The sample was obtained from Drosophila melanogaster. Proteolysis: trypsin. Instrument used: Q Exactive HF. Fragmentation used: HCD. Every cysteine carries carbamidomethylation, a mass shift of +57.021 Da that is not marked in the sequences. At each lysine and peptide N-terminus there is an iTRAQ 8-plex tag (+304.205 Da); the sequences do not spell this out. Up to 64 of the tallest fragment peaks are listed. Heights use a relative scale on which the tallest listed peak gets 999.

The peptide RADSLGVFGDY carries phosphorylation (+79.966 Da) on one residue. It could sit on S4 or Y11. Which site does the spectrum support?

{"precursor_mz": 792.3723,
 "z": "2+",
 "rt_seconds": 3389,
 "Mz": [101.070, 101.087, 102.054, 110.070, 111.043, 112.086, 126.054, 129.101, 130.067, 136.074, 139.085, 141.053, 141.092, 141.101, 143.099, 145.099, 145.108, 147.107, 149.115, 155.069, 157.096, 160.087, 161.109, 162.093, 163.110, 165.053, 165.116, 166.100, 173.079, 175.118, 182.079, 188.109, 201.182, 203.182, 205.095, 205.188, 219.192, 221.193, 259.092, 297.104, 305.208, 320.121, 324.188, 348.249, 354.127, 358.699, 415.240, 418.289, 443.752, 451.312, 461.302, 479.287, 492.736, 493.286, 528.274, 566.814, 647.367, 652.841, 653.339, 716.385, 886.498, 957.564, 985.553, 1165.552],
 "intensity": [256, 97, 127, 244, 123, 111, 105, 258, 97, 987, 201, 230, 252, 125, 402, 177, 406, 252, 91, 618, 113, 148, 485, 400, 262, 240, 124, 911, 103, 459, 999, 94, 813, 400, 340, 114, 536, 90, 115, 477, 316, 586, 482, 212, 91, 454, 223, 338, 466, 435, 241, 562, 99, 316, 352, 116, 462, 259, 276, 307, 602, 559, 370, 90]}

When tested against y1 at 182.079, y2 at 297.104 and b6 2+ at 492.736, the placement at S4 holds and the placement at Y11 does not. The modification sits at S4, so the peptide is RADS(+79.97)LGVFGDY.

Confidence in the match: almost certain, 99%
Matched peaks:
ion	m/z
immonium R-NH3	112.086
immonium Y	136.074
y1	182.079
y2	297.104
whole tag	305.208
int. FGD	320.121
y3	354.127
b5-H3PO4 2+	415.240
b6-H3PO4 2+	443.752
b1	461.302
b6 2+	492.736
b7-H3PO4 2+	493.286
b8-H3PO4 2+	566.814
b3	647.367
b10-H3PO4 2+	652.841
b10-H3PO4 2+ isotope	653.339
b4-H3PO4	716.385
b6-H3PO4	886.498
b7-H3PO4	985.553